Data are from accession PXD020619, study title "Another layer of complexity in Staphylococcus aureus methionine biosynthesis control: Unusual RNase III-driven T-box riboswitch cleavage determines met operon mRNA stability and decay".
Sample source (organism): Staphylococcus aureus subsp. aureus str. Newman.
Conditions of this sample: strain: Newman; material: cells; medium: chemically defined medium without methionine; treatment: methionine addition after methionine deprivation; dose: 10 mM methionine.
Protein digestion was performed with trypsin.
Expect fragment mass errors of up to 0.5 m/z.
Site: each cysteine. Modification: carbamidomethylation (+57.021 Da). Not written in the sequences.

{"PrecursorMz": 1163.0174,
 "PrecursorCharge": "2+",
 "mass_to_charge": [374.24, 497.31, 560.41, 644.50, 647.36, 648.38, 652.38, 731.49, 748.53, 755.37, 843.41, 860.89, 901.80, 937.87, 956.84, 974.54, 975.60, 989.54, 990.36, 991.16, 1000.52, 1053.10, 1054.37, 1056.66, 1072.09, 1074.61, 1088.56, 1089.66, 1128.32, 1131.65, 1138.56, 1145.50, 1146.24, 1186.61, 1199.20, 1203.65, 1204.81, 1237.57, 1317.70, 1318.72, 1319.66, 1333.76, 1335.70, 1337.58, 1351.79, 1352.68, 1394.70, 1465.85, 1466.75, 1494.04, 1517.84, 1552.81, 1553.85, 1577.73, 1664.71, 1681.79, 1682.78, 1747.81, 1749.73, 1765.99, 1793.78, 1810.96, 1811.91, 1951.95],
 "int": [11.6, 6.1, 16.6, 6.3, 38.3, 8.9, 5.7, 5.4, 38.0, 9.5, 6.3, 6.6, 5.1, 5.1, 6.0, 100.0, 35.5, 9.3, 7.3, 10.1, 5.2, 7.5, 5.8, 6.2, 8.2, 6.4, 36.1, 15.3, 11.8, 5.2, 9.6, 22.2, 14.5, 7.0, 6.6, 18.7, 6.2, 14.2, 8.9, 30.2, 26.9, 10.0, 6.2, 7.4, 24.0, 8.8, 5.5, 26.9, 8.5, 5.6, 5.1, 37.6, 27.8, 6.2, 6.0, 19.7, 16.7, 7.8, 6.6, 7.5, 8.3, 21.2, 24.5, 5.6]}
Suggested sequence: SLNSIEESFDDNPETSWQAR
Match probability: 99%
Alternative assignments: none in contention
Molecular formula: C98H145N27O39 | Monoisotopic mass: 2324.0193 Da | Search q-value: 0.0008 | Protein: Acetyltransferase, GNAT family protein (NWMN_0441, A0A0H3KEH8) | Residues: 16-35 | Species: Staphylococcus aureus | Precursor neutral mass: 2324.020 Da | Order not shown by the fragments: S1-I5, P13-E14, Q18-R20
Annotated peaks:
y8	974.54
y5	647.36
y6	748.53
y13	1552.81
y9	1088.56
y8 13C	975.60
y11	1318.72
y13 13C	1553.85
y11 13C	1319.66
y12	1465.85
y15 13C	1811.91
b12	1351.79
y15	1810.96
y14	1681.79
y10	1203.65
y14 13C	1682.78
y4	560.41
y9 13C	1089.66
b11	1237.57
y3	374.24
b12-H2O	1333.76
b7-H2O	755.37
b9-H2O	989.54
y5 13C	648.38
b12 13C	1352.68
y12 13C	1466.75
y15-NH3	1793.78
b16-H2O	1747.81
b16	1765.99
b9-H2O 13C	990.36
y10-NH3	1186.61
b8-NH3	843.41
b6	644.50
b14	1577.73
y10 13C	1204.81
b5-H2O	497.31
y14-NH3	1664.71
b17	1951.95
y6-NH3	731.49